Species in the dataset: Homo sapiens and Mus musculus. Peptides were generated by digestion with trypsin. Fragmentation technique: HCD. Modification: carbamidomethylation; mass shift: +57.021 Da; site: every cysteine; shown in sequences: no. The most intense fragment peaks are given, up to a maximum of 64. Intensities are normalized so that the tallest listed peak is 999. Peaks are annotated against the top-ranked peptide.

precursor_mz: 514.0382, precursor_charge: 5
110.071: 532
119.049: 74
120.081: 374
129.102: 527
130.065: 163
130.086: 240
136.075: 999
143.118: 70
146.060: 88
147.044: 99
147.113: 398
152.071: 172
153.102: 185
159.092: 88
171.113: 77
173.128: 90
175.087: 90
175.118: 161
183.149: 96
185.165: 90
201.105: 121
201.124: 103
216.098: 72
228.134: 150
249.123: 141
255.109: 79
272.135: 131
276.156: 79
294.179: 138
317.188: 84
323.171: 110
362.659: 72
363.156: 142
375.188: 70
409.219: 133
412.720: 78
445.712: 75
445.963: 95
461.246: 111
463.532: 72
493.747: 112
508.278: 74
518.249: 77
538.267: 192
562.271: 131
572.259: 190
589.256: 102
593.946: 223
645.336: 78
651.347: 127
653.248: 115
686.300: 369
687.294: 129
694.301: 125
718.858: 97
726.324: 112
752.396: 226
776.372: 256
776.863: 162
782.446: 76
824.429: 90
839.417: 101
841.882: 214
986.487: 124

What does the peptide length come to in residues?
21 residues.

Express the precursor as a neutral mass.
2565.155 Da [(m/z − 1.00728) × 5].

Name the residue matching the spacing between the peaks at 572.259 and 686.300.
The match is asparagine (N): gap 114.041, residue mass 114.043.

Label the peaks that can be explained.
* 147.113 = y1
* 294.179 = y2
* 508.278 = y4
* 645.336 = y5
* 323.171 = y5++
* 839.417 = y7
* 986.487 = y8
* 493.747 = y8++
* 562.271 = y9++
* 375.188 = y9+++
* 718.858 = y12++
* 776.372 = y13++
* 841.882 = y14++
* 593.946 = y15+++
* 272.135 = b2
* 572.259 = b4
* 686.300 = b5
* 129.102 = y1-H2O
* 130.086 = y1-NH3
* 255.109 = b2-NH3
* 216.098 = int(NT)
* 110.071 = immonium H
* 120.081 = immonium F
* 159.092 = immonium W

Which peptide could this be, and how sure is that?
  DRWNNTPMDEALHFGHHDVFK (0.99)
Another precursor seems to contribute: EFTLEFSR/2 at m/z 514.76, with y1 175.118, y3 409.219, y4 538.267, y5 651.347, y6 752.396